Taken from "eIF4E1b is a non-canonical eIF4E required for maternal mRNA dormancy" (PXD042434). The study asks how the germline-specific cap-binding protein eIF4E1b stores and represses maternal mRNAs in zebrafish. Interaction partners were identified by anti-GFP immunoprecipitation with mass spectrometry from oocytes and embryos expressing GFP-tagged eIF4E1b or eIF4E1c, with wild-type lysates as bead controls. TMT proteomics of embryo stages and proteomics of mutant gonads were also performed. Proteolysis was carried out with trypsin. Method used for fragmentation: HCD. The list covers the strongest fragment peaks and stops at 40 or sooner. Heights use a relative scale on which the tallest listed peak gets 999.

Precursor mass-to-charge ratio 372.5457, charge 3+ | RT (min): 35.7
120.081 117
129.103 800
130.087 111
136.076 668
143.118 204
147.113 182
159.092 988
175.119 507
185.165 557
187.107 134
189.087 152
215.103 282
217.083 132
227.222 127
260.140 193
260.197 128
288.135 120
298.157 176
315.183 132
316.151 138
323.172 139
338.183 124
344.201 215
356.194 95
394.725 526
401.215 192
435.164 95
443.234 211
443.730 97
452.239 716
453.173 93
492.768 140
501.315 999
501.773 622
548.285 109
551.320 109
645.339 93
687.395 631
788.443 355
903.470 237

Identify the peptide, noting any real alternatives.
IVDTWKPTR
P(correct): 99%
Could also be: none found

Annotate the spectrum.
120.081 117 ?
129.103 800 ?
130.087 111 ?
136.076 668 ?
143.118 204 ?
147.113 182 ?
159.092 988 immonium W
175.119 507 y1
185.165 557 a2
187.107 134 int(VD-CO)
189.087 152 int(DT-CO)
215.103 282 int(VD)
217.083 132 int(DT)
227.222 127 ?
260.140 193 int(TW-CO)
260.197 128 ?
288.135 120 int(TW)
298.157 176 ?
315.183 132 int(WK)
316.151 138 int(VDT)
323.172 139 ?
338.183 124 ?
344.201 215 y5(2+)
356.194 95 y3-NH3
394.725 526 y6(2+)
401.215 192 ?
435.164 95 ?
443.234 211 y7-H2O(2+)
443.730 97 y7-NH3(2+)
452.239 716 y7(2+)
453.173 93 ?
492.768 140 y8-H2O(2+)
501.315 999 y4
501.773 622 y8(2+)
548.285 109 ?
551.320 109 ?
645.339 93 ?
687.395 631 y5
788.443 355 y6
903.470 237 y7

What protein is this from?
D-serine dehydratase (zgc:162816, A0AB13A9S2), residues 362 to 370.

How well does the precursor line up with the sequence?
The calculated value is m/z 372.5451, and the resulting error is +1.6 ppm.

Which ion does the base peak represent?
For m/z 501.315, the assignment is y4: the last 4 residues (KPTR), charge 1+.